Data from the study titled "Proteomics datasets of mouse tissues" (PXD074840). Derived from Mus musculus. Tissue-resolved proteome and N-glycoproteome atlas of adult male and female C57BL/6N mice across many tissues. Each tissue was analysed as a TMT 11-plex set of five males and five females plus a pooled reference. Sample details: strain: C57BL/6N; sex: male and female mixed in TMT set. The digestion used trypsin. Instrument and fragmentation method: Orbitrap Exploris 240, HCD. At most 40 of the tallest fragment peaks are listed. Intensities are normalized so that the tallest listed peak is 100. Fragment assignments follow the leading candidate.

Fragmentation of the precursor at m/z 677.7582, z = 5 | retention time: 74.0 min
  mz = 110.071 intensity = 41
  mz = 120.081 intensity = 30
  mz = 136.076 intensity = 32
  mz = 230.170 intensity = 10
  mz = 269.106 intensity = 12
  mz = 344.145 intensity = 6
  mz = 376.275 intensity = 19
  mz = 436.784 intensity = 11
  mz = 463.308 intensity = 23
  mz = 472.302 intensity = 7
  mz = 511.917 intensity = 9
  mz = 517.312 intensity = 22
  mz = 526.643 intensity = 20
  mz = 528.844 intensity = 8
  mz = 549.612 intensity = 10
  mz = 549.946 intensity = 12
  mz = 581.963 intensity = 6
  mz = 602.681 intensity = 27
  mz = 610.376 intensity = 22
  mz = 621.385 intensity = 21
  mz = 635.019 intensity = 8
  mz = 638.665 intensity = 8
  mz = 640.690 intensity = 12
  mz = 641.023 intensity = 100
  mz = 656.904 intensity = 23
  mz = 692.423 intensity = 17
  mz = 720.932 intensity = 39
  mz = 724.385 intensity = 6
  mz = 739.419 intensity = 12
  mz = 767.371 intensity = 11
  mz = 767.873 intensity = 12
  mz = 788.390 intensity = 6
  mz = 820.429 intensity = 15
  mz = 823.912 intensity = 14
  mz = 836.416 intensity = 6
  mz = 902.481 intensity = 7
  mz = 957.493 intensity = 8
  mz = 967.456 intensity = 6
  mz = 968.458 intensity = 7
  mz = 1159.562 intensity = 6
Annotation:
376.275  y1 +K[TMT6plex]
463.308  y2 +S
610.376  y3 +F
739.419  y4 +E
902.481  y5 +Y
269.106  b2 +MH
767.371  b14(2+)
511.917  b14(3+)
823.912  b15(2+) +L
549.612  b15(3+)
581.963  b16(3+) +P
957.493  b18(2+) +LG
638.665  b18(3+)
344.145  int LDD
110.071  H immonium
120.081  F immonium
136.076  Y immonium
230.170  cleaved tag
549.946  b15(3+) iso1
767.873  b14(2+) iso1
Proposed peptide: MHAAYIRPGGVHQDLPLGLLDDIYEFSK[TMT6plex] 90%
Modified residues: a TMT 6/10/11-plex tag on K28
Elemental formula: C152[13C]4H239N38[15N]O43S
Theoretical neutral mass: 3383.7539 Da
Mass error: +0.2 ppm
Matched intensity: 45%
Organism: Mus musculus